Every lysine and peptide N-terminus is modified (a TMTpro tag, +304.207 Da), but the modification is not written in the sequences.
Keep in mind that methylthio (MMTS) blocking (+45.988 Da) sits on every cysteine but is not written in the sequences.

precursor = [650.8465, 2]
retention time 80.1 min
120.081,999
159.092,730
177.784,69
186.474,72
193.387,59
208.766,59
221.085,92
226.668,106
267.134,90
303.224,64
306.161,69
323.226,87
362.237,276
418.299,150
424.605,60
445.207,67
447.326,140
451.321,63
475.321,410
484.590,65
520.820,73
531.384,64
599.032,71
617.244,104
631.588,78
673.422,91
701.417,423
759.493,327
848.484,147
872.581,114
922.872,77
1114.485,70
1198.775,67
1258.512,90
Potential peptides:
1. GIPEFWFT | almost certain
Modifications: only the fixed ones | Molecular formula: C59[13C]7H90N10[15N]2O15 | Monoisotopic mass: 1299.6824 Da | Precursor mass error: -3.0 ppm | Matched intensity: 60% | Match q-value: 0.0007 | Observed mass: 1299.678 Da | Termini: one end was not made by the enzyme | Order not fixed by the main ion series: P3-E4, F7-T8
Identified fragments:
120.081,999 "immonium F"
159.092,730 "immonium W"
177.784,69 "n/a"
186.474,72 "n/a"
193.387,59 "n/a"
208.766,59 "n/a"
221.085,92 "n/a"
226.668,106 "n/a"
267.134,90 "y2"
303.224,64 "n/a"
306.161,69 "n/a"
323.226,87 "n/a"
362.237,276 "b1"
418.299,150 "n/a"
424.605,60 "n/a"
445.207,67 "n/a"
447.326,140 "a2"
451.321,63 "n/a"
475.321,410 "b2"
484.590,65 "n/a"
520.820,73 "n/a"
531.384,64 "n/a"
599.032,71 "n/a"
617.244,104 "n/a"
631.588,78 "n/a"
673.422,91 "a4"
701.417,423 "b4"
759.493,327 "n/a"
848.484,147 "b5"
872.581,114 "n/a"
922.872,77 "n/a"
1114.485,70 "n/a"
1198.775,67 "n/a"
1258.512,90 "n/a"

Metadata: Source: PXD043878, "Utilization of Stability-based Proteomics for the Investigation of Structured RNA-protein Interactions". Source organism: Homo sapiens. LNCaP nuclear lysates treated with RNA ligands; SPROX, TPP or triple helix pulldown; iFASP digestion, TMT 16-plex labelling, offline C18 cleanup; LC-MS/MS on Orbitrap Exploris 480. Experimental condition: strain: LNCaP; material: nuclear lysate. Proteins were subjected to digestion with trypsin. Which instrument and fragmentation? Orbitrap Exploris 480 and HCD.